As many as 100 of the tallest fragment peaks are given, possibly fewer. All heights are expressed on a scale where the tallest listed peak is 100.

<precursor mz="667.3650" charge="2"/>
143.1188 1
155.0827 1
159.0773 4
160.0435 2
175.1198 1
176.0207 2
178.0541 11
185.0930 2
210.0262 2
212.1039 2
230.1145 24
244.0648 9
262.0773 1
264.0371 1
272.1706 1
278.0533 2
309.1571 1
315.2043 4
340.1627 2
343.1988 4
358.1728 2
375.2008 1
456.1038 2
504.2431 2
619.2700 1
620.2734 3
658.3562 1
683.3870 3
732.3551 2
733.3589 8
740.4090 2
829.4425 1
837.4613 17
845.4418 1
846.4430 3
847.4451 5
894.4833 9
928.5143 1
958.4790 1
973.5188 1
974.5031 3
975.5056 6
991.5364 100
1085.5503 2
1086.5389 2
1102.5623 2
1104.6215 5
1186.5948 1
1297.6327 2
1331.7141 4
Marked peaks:
175.1198	y1
272.1706	y2
683.3870	y6
740.4090	y7
837.4613	y8
894.4833	y9
991.5364	y10
1104.6215	y11
159.0773	b2
230.1145	b3
343.1988	b4
973.5188	y10-H2O
974.5031	y10-NH3
212.1039	b3-H2O
315.2043	a4
658.3562	p-H2O++
155.0827	internal PG
309.1571	internal PGPG
Candidate sequences: {"TGALPGPGPLSNPR": "confident"}
Elemental formula: C58H96N18O18; Calculated monoisotopic mass: 1332.7150 Da; Intensity explained: 68%; Protein match: Decreased expression in renal and prostate cancer protein (DERPC, P0CG12)

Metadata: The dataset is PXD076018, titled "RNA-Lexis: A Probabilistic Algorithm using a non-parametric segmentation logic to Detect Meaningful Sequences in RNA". The sample was prepared from Homo sapiens. Proteolytic enzyme: trypsin. What were the spectra measured on? Orbitrap Exploris 480. Fragment peaks have been charge-reduced to 1+ wherever their charge could be determined.